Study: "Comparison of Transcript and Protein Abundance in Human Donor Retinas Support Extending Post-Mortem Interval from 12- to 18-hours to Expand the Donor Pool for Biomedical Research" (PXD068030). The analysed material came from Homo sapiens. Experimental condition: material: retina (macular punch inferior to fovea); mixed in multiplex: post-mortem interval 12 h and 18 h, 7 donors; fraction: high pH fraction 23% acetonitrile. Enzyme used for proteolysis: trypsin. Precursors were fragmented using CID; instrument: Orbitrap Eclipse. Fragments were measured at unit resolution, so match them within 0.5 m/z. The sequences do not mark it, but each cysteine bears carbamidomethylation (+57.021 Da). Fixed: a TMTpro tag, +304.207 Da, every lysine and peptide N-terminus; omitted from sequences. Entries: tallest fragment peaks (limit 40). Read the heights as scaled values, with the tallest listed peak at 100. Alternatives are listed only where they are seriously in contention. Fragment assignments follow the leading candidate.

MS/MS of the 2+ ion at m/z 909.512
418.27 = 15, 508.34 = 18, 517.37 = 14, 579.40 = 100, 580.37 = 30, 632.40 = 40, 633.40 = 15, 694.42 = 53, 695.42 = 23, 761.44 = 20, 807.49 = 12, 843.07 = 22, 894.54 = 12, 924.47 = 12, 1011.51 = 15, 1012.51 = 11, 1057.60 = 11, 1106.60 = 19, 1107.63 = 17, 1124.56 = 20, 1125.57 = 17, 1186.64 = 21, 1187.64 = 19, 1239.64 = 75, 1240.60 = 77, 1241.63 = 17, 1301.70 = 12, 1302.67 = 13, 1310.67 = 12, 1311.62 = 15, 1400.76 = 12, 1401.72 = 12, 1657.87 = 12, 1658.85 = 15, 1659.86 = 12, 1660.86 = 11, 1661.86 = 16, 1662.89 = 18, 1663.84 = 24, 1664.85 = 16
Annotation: y3 = 579.40 | b8 = 1239.64 | y4 = 694.42 | b3 = 632.40 | y3 isotope = 580.37 | y4 isotope = 695.42 | y8 = 1186.64 | b7 = 1124.56 | b4 = 761.44 | y8 isotope = 1187.64 | b7-H2O = 1106.60 | y2 = 508.34 | b7-H2O isotope = 1107.63 | b7 isotope = 1125.57 | b6 = 1011.51 | b3 isotope = 633.40 | b1 = 418.27 | b2 = 517.37 | y9 = 1301.70 | y10 isotope = 1401.72 | b5 = 924.47 | y10 = 1400.76 | b9 = 1310.67 | y6 = 894.54 | y5 = 807.49 | y7 = 1057.60 | b6 isotope = 1012.51
Hits:
  LVDEYSLN[Deamidated]AGK	high, 99%
Mods: deamidation on N8; Molecular formula: C69[13C]14H134N14[15N]4O26; Theoretical neutral mass: 1817.0068 Da; Matched intensity: 70%; Observed mass: 1817.009 Da